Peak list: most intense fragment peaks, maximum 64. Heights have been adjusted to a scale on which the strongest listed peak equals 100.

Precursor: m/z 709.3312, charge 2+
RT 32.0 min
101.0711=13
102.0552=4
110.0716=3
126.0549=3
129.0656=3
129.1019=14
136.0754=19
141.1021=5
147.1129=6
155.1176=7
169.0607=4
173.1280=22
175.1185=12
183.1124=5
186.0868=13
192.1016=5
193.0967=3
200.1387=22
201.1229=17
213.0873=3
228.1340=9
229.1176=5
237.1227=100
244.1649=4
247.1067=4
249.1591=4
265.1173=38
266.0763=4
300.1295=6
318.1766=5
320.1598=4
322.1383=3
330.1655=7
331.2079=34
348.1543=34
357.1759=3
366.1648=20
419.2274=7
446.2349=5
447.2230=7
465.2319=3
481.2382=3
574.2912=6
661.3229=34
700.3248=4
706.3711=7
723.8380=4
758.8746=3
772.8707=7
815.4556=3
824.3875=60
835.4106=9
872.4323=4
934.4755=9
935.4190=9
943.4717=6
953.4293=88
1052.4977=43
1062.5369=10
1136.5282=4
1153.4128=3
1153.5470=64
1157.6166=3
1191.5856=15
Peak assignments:
y1 +R 175.1185
y3 +GV 331.2079
y4 +D 446.2349
y5 +Q 574.2912
y6 +S 661.3229
y7 +Y 824.3875
y8 +E 953.4293
y9 +V 1052.4977
y10 +T 1153.5470
b2 +TY 265.1173
b3 +T 366.1648
b4 +V 465.2319
y8-H2O 935.4190
y10-NH3 1136.5282
b2-H2O 247.1067
b3-H2O 348.1543
b4-H2O 447.2230
a2 237.1227
parent-H2O 2+ 700.3248
internal TV-CO 173.1280
internal TV-H2O 183.1124
internal TV 201.1229
internal VE 229.1176
internal TVE 330.1655
Imm-Q 101.0711
Imm-E 102.0552
Imm-Y 136.0754
Best candidate: TYTVEYSQDGVR
Estimated probability: 99%
Other contenders: -
Modifications: none
Formula: C61H92N16O23
Precursor error: -3.0 ppm
Matched intensity: 74%
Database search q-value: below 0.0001
Order not fixed by the main ion series: T1-Y2, G10-V11

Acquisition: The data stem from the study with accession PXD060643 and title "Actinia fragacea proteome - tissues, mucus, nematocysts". Sample species: Actinia fragacea. SDT lysis with sonication (tissues homogenised), FASP with trypsin digestion, C18 desalting; nano-LC-MS/MS on PepMap C18 column, Q Exactive HF, positive mode, data-dependent top-15 acquisition. The sample: material: nematocysts; extract: SDT buffer protein extract, trypsin digest. The peptides result from digestion with trypsin. For these measurements the instrument was Q Exactive HF.